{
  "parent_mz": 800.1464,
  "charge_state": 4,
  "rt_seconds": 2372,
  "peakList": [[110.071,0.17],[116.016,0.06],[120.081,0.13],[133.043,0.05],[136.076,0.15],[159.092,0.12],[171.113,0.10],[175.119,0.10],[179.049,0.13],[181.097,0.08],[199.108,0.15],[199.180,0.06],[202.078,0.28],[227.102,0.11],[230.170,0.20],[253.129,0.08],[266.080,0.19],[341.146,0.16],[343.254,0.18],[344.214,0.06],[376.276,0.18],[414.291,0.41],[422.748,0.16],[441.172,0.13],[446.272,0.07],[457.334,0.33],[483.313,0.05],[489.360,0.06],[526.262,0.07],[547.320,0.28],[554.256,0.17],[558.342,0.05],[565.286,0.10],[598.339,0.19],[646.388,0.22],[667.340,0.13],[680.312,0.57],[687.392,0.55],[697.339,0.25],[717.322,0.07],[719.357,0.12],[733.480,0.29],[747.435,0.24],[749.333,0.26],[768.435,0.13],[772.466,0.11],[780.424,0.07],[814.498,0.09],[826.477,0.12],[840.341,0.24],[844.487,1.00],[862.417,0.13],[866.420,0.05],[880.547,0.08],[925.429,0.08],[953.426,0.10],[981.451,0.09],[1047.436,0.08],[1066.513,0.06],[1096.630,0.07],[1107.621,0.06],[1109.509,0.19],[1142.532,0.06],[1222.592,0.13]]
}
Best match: [TMT6plex]-LAC[Trioxidation]DC[Carbamidomethyl]ILISDTHIYSNEQPTVTTGLR - 0.90
Modifications: a TMT 6/10/11-plex tag on the N-terminus, trioxidation on C3 and carbamidomethylation on C5; Formula: C132[13C]4H222N35[15N]O48S2; Bonds covered: 13 of 25
Annotation: {"y(8)": 844.49, "b(4)": 680.31, "b(2)": 414.29, "y(5)": 547.32, "b(5)": 840.34, "y(7)": 747.44, "y(6)": 646.39, "tag ion": 230.17, "b(1)": 343.25, "Imm-H": 110.07, "y(8)^2": 422.75, "Imm-Y": 136.08, "int SDTH": 441.17, "y(8)-H2O": 826.48, "y(1)": 175.12, "b(6)": 953.43, "b(3)": 565.29, "a(6)": 925.43, "y(4)": 446.27, "b(7)": 1066.51, "Imm-C(cam)": 133.04}

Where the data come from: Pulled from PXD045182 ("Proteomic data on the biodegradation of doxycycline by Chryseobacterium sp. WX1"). The sample is from Chryseobacterium sp. P567. Conditions of this sample: strain: WX1; material: cells; time: 24 h; medium: doxycycline degradation medium. Digestion was done with trypsin. The instrument in this experiment was Orbitrap Exploris 480; ions were fragmented by HCD.